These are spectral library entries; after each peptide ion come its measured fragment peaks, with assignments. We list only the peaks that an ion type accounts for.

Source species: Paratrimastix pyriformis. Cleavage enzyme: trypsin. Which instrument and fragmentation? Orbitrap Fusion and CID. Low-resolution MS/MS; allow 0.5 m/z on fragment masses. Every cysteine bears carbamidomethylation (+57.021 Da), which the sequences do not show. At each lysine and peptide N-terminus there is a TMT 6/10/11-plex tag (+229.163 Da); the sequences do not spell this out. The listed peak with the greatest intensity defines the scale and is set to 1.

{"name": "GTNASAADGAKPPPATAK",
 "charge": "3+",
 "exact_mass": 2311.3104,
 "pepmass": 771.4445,
 "mz_array": [407.22, 447.34, 455.68, 502.37, 548.43, 634.44, 698.48, 701.89, 716.48, 731.38, 750.72, 791.63, 813.43, 906.07, 910.53, 911.51, 917.54, 918.43, 974.59, 1402.76, 1403.57],
 "intensity_array": [0.07, 0.03, 0.21, 0.02, 0.04, 0.10, 0.68, 1.00, 0.10, 0.04, 0.12, 0.02, 0.14, 0.03, 0.70, 0.11, 0.37, 0.08, 0.03, 0.13, 0.03],
 "assignment": ["y6²⁺", "y2", "y7²⁺", "b3", "y3", "y8²⁺", "y10²⁺", "b11²⁺", "y5", "b6", "b12²⁺", "y12²⁺", "y6", "y15²⁺", "y7", "y7 M+1", "b8", "b8 M+1", "b9", "b11", "b11 M+1"]}
Estimated confidence: 99%